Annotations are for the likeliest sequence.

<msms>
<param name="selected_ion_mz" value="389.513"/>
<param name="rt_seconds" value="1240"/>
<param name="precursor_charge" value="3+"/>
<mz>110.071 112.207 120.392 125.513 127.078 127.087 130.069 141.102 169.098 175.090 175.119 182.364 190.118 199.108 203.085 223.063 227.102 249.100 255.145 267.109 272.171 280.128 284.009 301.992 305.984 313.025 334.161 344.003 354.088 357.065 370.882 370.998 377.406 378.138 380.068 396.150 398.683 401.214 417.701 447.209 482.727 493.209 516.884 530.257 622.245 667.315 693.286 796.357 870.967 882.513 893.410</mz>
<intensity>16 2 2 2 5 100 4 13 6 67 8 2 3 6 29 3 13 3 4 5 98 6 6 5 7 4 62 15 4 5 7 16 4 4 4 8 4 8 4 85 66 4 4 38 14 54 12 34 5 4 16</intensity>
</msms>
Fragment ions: 175.119: y1, 272.171: y2, 401.214: y3, 530.257: y4, 667.315: y5, 334.161: y5++, 796.357: y6, 398.683: y6++, 893.410: y7, 447.209: y7++, 482.727: y8++, 203.085: b2, 255.145: y2-NH3, 175.090: a2, 141.102: internal AP-CO, 169.098: internal AP, 199.108: internal PE-CO, 227.102: internal PE, 249.100: internal EH-H2O, 267.109: internal EH, 378.138: internal EHE-H2O, 396.150: internal EHE, 622.245: internal PEHEE, 110.071: imm H
Interpretation: AMAPEHEEPR
Confidence: 99%
Could also be: nothing close
Theoretical neutral mass: 1165.5186 Da | Residues whose order the peaks leave open: A1-M2

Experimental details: In terms of species, the sample is from Homo sapiens. These are HCD spectra.